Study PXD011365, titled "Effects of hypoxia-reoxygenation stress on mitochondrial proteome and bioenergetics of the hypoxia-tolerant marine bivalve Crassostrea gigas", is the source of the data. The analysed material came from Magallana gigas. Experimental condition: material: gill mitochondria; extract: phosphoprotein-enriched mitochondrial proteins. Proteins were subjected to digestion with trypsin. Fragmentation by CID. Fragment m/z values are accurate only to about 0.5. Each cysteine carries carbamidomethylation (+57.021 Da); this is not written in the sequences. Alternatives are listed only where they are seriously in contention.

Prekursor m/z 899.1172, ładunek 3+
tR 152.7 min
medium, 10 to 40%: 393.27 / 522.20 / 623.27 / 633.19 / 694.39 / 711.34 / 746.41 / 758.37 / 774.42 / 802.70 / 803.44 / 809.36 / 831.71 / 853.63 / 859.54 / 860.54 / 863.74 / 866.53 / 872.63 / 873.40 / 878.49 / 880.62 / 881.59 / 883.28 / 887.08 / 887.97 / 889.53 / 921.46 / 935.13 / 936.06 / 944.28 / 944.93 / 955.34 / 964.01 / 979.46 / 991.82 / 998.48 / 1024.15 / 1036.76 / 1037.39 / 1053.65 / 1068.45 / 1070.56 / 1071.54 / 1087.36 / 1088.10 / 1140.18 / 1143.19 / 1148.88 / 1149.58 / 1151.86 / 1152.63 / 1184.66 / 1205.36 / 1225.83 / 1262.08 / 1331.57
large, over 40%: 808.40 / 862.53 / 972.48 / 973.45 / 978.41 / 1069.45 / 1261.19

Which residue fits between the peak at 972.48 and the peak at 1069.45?
A gap of 96.97 fits proline (P), residue mass 97.05.

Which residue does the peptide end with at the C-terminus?
R = arginine.

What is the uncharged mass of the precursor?
2694.330 Da, calculated as (m/z − 1.00728) × 3.

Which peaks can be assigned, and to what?
ion	m/z
b9	972.48
y16++	862.53
y9	978.41
b24++	1261.19
y7	808.40
b9 isotope	973.45
b10	1069.45
b16++ or b8	859.54
b17++	887.97
b20++	1037.39
b15++	802.70
b10 isotope	1070.56
y8	921.46
b23++ or y23-NH3++	1225.83
y9 isotope	979.46
y5	623.27
b22-H2O++	1143.19
y4	522.20
y3	393.27
y6	694.39
y7 isotope	809.36
b18++	944.93
b14++	774.42

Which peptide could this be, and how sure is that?
- DLGLFGQQIPEEYGGLGLNATEFAR: near certain

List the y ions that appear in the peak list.
y3, y4, y5, y6, y7, y8, y9 and y16.